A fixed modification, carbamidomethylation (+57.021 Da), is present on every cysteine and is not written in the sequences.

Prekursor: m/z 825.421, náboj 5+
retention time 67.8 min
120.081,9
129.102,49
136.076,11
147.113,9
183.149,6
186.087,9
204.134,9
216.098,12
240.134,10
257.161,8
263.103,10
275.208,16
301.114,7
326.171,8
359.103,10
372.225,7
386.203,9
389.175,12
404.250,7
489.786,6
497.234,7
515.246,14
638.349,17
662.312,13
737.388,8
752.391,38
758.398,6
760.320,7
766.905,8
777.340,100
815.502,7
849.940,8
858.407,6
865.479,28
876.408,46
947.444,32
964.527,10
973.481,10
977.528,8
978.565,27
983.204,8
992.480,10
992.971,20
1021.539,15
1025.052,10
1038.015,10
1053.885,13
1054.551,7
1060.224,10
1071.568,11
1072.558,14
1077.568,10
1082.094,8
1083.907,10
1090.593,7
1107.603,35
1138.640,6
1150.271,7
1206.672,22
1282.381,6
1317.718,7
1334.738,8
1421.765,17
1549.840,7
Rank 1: KQEEFDVANN[+0.9840]GSSQANKLIKEELQSQVELLNSFEKK (0.65) or KQEEFDVANNGSSQAN[+0.9840]KLIKEELQSQVELLNSFEKK (0.15) or KQEEFDVAN[+0.9840]NGSSQANKLIKEELQSQVELLNSFEKK (0.10) or KQEEFDVANNGSSQ[+0.9840]ANKLIKEELQSQVELLNSFEKK (0.05)
Protein match: Tripeptidyl-peptidase 2 (TPP2, P29144) | Protein positions: 152-187 | Organism: Homo sapiens
Assigned peaks (top candidate):
b2-H2O²⁺: 120.08
y1-H2O: 129.10
y1: 147.11
AN internal: 186.09
SQ internal: 216.10
b2-NH3: 240.13
b2: 257.16
FD internal: 263.10
y2: 275.21
ANN[+0.9840] internal: 301.11
b3: 386.20
b6²⁺: 389.18
y3: 404.25
y8²⁺: 489.79
b4-H2O: 497.23
b4: 515.25
y5: 638.35
b5: 662.31
y6: 752.39
b6-NH3: 760.32
y13-NH3²⁺: 766.91
b6: 777.34
b7-H2O: 858.41
y7: 865.48
b7: 876.41
b8: 947.44
y8: 978.57
y26³⁺: 983.20
y27³⁺: 1021.54
y17²⁺: 1025.05
b19²⁺: 1038.02
y9-NH3: 1090.59
y9: 1107.60
y10: 1206.67
y11-NH3: 1317.72
y11: 1334.74
y12: 1421.77
y13: 1549.84

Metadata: Biological source: Homo sapiens. Sample details: clinical group: histologically normal; time: fetal; material: ovary; extract: basic reversed-phase peptide fractionation; method: basic reversed-phase fractionation, LTQ Orbitrap Elite; fraction: 21. The proteins had been digested by trypsin. The spectra were recorded with HCD fragmentation.